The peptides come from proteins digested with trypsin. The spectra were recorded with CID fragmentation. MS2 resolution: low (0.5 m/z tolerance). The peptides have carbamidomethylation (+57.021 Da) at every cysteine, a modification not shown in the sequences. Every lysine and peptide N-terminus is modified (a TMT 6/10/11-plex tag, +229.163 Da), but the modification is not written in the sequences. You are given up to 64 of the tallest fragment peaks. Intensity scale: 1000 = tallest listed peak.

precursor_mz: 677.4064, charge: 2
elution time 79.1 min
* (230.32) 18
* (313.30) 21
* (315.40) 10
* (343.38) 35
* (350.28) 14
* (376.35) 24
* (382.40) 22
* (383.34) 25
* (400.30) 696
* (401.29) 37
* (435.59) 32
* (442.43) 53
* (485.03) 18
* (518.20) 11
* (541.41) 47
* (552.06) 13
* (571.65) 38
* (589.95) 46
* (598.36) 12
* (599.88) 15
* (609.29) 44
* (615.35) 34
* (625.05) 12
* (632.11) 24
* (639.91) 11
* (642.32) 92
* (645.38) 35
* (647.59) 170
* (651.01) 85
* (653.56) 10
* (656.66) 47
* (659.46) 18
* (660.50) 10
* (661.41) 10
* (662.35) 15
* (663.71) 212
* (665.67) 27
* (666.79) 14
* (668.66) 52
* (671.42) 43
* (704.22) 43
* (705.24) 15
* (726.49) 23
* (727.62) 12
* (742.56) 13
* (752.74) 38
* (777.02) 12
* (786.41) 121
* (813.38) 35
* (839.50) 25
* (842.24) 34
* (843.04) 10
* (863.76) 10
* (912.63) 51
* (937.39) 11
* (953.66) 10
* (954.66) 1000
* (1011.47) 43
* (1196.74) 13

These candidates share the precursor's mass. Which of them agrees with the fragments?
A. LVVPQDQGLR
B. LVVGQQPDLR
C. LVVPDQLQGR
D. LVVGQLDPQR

D = LVVGQLDPQR.

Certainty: secure, 99%
Peak annotations: [(343.38, "b1"), (382.40, "y3-H2O"), (383.34, "y3-NH3"), (400.30, "y3"), (401.29, "y3 13C"), (442.43, "b2"), (541.41, "b3"), (668.66, "prec-H2O^2"), (726.49, "b5"), (727.62, "b5 13C"), (813.38, "y7"), (839.50, "b6"), (912.63, "y8"), (954.66, "b7"), (1011.47, "y9")]